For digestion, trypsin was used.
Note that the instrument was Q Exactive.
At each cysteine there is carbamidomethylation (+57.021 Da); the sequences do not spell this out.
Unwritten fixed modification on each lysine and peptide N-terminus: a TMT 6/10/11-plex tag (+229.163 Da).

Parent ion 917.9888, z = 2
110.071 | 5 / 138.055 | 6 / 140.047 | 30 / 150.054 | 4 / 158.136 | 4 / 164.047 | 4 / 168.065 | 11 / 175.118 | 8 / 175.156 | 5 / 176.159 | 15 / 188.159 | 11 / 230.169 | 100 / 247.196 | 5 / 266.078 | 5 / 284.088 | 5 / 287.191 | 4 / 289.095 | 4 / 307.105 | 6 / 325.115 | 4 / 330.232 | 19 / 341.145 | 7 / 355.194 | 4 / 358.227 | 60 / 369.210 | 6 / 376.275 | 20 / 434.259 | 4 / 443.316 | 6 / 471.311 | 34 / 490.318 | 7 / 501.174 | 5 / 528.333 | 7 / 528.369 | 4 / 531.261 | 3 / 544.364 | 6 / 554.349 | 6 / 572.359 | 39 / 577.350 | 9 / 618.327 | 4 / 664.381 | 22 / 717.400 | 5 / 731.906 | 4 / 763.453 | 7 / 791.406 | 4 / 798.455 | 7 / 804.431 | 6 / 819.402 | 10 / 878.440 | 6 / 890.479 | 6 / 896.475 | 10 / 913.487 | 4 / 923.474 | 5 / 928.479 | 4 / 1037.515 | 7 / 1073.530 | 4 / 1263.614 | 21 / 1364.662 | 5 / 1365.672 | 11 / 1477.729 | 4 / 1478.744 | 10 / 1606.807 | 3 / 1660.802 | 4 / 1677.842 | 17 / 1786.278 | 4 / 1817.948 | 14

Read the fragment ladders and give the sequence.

Precursor m/z = 917.9888, charge = 2+, neutral mass = 1833.963 Da.

y series | from C-terminus | start H2O + H+ (19.018):
y1 376.275: +357.257 = K(+229.16)
y2 490.318: +114.043 = N
y3 577.350: +87.032 = S
y4 664.381: +87.031 = S
y5 763.453: +99.072 = V
y6 923.474: +160.021 = C(+57.02)
y7 1037.515: +114.041 = N
y9 1263.614: +226.099 = a gap, perhaps E + P
y10 1364.662: +101.048 = T
Gap between the last y ion and the whole peptide (MH+): 470.31 = a gap, perhaps L/I + Q, after taking off the terminal +229.16

b ions, from the N-terminus, starting at a proton (1.007):
b1 358.227: +357.220 = Q with the terminal +229.16
b2 471.311: +113.084 = L/I
b3 572.359: +101.048 = T
b5 798.455: +226.096 = a gap, perhaps E + P

Putting the steps together: QLT[226.096]NCVSSNK. This is not a full sequence. Each L may be isoleucine.

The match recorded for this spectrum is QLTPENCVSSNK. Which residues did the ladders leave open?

- PE: calculated 226.095, observed 226.096
Peptide mass: 1833.966 Da (calculated).

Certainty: confident
Ions assigned: cleaved tag 230.17, a1 330.23, int PEN 341.15, b1 358.23, y1 376.28, a2 443.32, b2 471.31, y2 490.32, int PENC 501.17, a3 544.36, b3-18 554.35, b3 572.36, y3 577.35, y4 664.38, y5 763.45, b5 798.46, y6 923.47, y7 1037.52, y9 1263.61, y10 1364.66